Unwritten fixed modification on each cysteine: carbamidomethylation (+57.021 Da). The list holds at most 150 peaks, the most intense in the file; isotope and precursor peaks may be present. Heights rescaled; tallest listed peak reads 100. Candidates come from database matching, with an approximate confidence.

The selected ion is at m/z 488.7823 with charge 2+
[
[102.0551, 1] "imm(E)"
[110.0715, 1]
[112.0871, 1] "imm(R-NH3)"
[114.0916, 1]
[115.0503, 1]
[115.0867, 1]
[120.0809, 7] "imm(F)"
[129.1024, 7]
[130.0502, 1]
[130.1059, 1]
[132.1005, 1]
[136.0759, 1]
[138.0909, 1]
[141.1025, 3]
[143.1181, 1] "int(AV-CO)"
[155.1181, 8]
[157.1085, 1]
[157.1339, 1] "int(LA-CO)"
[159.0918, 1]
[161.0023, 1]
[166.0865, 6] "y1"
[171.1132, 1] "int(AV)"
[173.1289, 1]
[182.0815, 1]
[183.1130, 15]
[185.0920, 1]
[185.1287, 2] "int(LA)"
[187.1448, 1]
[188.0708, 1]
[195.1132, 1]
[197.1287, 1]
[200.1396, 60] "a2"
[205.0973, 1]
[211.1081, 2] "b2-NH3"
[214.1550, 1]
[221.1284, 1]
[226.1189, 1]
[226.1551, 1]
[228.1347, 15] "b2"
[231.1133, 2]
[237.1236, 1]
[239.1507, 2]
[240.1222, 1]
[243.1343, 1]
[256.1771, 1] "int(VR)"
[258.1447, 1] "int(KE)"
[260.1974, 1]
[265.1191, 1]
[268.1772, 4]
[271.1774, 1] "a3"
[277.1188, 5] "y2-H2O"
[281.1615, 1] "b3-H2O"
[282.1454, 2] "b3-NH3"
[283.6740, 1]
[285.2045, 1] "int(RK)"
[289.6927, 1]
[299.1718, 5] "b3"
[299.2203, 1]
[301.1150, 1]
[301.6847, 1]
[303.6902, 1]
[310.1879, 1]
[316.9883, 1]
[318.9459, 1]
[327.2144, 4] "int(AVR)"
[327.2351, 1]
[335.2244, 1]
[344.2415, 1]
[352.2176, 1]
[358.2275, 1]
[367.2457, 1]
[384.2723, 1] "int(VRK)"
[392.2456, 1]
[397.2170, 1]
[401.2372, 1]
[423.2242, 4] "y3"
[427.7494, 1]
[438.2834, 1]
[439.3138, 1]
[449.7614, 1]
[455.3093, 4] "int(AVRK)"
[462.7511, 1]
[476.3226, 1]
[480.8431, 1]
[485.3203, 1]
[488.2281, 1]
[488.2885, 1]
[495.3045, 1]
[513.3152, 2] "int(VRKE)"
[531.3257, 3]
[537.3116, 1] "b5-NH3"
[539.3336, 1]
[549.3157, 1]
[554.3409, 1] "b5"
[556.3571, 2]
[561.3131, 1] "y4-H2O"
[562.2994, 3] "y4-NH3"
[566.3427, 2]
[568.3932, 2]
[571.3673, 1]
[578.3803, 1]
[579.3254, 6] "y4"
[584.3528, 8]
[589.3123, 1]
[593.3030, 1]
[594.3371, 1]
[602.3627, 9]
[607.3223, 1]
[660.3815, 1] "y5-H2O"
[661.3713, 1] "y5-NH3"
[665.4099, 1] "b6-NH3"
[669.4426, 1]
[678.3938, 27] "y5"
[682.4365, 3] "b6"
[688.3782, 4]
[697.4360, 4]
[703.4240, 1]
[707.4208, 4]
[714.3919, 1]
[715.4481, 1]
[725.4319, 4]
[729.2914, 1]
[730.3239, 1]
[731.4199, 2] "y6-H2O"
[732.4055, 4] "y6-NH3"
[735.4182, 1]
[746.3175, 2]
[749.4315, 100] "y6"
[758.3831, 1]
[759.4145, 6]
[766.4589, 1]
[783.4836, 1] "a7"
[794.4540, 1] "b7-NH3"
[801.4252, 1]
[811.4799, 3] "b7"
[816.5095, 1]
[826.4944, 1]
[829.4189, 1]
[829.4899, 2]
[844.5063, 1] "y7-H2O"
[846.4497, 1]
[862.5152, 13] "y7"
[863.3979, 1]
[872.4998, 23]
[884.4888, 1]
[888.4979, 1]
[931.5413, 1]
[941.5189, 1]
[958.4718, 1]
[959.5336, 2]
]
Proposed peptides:
1. NLAVRKEF (99%)
PTMs: none
Precursor mass error: -0.1 ppm
Intensity explained: 63%
Bonds covered: 7 of 7
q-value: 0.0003
Source protein: Probable isocitrate dehydrogenase [NAD] subunit alpha, mitochondrial (idha-1, Q93714)
Residues: 104-111
Species: Caenorhabditis elegans
Precursor neutral mass: 975.550 Da
Order not shown by the fragments: none

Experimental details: Organism(s): Caenorhabditis elegans. Sample conditions: strain: syp-4::ha(ie29); gfp::cosa-1(meIs8); genotype: HA-tagged SYP-4, GFP-tagged COSA-1; material: meiotic nuclei from germline; time: young adult (48 hours after L1); medium: peptone-enriched nematode growth medium with E. coli OP50; treatment: bait: anti-HA antibody (SYP-4::HA); extract: anti-HA immunoprecipitation, in-gel digestion. Digestion enzyme: chymotrypsin.